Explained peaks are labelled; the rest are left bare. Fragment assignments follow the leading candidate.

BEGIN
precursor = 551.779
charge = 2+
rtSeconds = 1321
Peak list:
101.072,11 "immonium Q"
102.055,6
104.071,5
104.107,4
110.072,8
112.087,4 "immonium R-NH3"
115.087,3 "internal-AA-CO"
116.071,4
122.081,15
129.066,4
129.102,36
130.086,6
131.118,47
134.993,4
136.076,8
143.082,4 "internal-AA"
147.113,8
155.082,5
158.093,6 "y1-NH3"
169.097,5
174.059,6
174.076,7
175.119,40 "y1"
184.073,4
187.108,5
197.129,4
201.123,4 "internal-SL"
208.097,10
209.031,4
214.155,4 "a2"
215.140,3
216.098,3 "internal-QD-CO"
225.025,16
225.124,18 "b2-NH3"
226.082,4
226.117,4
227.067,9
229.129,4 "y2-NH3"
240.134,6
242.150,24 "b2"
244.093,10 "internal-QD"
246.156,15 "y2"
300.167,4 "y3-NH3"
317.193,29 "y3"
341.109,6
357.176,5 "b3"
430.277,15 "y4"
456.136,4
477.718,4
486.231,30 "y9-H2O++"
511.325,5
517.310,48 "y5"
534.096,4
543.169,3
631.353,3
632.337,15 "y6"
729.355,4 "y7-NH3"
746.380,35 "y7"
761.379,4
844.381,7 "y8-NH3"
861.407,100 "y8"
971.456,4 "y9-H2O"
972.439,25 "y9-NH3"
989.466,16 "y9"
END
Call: IQDNDSLAAR
Estimated confidence: high, 99%
Elemental formula: C44H75N15O18
Share of listed intensity explained: 64%
Bond coverage: 9 of 9
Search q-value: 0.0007
Order not fixed by the main ion series: none

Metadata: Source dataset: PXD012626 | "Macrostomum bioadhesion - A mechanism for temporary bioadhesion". organism=Macrostomum lignano. Sample conditions: strain: DV1. Proteolysis was carried out with trypsin. Acquisition: HCD on Q Exactive.